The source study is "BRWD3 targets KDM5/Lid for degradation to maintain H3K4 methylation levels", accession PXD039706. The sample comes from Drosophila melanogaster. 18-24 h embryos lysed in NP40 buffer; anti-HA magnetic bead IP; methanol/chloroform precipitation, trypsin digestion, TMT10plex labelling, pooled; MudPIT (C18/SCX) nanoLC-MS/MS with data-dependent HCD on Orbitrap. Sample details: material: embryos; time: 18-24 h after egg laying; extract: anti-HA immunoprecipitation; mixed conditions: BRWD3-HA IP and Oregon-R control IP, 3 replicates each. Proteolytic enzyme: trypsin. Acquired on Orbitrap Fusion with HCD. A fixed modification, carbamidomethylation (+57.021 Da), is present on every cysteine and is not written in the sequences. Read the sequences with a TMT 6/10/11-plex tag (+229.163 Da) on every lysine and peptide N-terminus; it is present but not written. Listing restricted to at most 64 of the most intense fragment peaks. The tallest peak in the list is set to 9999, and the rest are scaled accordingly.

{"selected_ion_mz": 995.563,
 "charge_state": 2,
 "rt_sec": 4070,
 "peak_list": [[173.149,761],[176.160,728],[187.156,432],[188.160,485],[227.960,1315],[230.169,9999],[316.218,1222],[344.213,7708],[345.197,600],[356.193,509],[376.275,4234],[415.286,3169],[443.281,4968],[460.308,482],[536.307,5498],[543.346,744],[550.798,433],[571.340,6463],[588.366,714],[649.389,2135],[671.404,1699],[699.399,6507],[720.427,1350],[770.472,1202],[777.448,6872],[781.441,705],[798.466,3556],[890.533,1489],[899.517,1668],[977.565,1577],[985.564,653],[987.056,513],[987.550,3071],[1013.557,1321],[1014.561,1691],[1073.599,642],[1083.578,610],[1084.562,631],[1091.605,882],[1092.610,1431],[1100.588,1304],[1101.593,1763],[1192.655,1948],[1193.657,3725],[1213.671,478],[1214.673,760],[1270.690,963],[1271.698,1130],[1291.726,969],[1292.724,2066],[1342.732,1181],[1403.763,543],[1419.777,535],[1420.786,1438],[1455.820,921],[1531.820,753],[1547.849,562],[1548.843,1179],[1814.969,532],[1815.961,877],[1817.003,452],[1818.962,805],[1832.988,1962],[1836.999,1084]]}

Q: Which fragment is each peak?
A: [(376.275, "y1 +K"), (536.307, "y2 +C"), (649.389, "y3 +L"), (720.427, "y4 +A"), (777.448, "y5 +G"), (890.533, "y6 +I"), (977.565, "y7 +S"), (1091.605, "y8 +N"), (1192.655, "y9 +T"), (1291.726, "y10 +V"), (1419.777, "y11 +Q"), (1547.849, "y12 +Q"), (344.213, "b1 +N"), (443.281, "b2 +V"), (571.340, "b3 +Q"), (699.399, "b4 +Q"), (798.466, "b5 +V"), (899.517, "b6 +T"), (1013.557, "b7 +N"), (1100.588, "b8 +S"), (1213.671, "b9 +I"), (1270.690, "b10 +G"), (1073.599, "y8-H2O"), (781.441, "b5-NH3"), (316.218, "a1"), (415.286, "a2"), (543.346, "a3"), (671.404, "a4"), (770.472, "a5"), (985.564, "a7"), (987.056, "prec-NH3²⁺"), (356.193, "internal VQQ"), (230.169, "intact tag"), (1101.593, "b8 M+1"), (1271.698, "b10 M+1")]

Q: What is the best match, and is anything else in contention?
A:
  NVQQVTNSIGALCK	confident, 99%

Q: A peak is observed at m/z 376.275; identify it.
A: m/z 376.275 = y1; the last residue (K), charge 1+.